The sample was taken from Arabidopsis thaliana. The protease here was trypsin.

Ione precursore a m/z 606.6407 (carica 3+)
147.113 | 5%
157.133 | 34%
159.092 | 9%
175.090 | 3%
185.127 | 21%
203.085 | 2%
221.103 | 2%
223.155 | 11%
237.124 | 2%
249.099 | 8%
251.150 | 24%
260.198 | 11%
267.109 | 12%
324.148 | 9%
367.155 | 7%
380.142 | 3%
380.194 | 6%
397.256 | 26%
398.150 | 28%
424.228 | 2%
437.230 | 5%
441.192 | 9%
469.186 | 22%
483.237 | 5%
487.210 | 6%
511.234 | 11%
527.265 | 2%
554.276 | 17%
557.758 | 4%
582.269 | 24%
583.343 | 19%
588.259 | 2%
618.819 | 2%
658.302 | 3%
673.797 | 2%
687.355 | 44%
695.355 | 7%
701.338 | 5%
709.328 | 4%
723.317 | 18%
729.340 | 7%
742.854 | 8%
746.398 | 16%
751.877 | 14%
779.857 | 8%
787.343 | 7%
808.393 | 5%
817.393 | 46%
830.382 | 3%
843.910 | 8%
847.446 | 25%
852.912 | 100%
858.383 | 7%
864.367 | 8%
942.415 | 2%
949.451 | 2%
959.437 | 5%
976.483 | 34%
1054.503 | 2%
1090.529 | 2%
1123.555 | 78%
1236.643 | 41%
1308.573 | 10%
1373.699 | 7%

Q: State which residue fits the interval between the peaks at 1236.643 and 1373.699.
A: The difference is 137.056, which corresponds to histidine (H), residue mass 137.059.

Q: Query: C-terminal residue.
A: Lysine, symbol K.

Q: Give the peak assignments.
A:
y1 +K	147.113
y2 +L	260.198
y3 +H	397.256
y5 +YW	746.398
y6 +T	847.446
y6²⁺	424.228
y7 +E	976.483
y8 +F	1123.555
y9 +L	1236.643
y9²⁺	618.819
y10 +H	1373.699
y10²⁺	687.355
y11²⁺ +E	751.877
y12²⁺ +M	817.393
y13²⁺ +A	852.912
b2 +IA	185.127
b5 +MEH	582.269
b6 +L	695.355
b12²⁺	779.857
y12-H2O²⁺	808.393
y13-H2O²⁺	843.910
b9-H2O	1054.503
a2	157.133
a5	554.276
internal AM-CO	175.090
internal AM	203.085
internal HL-CO	223.155
internal EH-H2O	249.099
internal HL	251.150
internal EH	267.109
internal WH	324.148
internal MEH-H2O	380.142
internal EHL	380.194
internal MEH	398.150
internal WHL	437.230
internal AMEH	469.186
internal YWH	487.210
internal MEHL	511.234
internal EHLF	527.265
internal TYWH	588.259
immonium W	159.092

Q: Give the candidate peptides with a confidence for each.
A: IAMEHLFETYWHLK
Match confidence: 99%

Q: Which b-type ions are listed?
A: b2, b5, b6 and b12.